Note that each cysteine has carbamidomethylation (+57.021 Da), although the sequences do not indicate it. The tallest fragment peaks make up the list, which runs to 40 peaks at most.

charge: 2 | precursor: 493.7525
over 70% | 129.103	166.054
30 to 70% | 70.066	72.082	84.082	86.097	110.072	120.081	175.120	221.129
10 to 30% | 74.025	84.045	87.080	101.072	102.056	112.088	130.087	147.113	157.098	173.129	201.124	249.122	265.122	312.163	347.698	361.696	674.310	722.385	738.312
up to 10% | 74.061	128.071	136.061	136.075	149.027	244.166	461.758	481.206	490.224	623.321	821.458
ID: KIEHDVVM[Oxidation]
Assignment confidence: outside chance
Precursor neutral mass: 985.490 Da
Fragment ions: immonium V (72.082), immonium E-H2O (84.045), immonium K-NH3 (84.082), immonium L/I (86.097), immonium E (102.056), immonium H (110.072), y1 (166.054), y2-CH4SO (201.124), y2 (265.122), b5++ (312.163), b6++ (361.696), precursor-CH4SO++ (461.758), int. EHDV (481.206), b5 (623.321), b6 (722.385), b7 (821.458)

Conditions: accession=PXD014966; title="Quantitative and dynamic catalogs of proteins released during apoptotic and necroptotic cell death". Source organism: Homo sapiens. The sample: time: 7 h; method: label-free. Protein digestion was performed with trypsin. The technique used to fragment the peptides was HCD.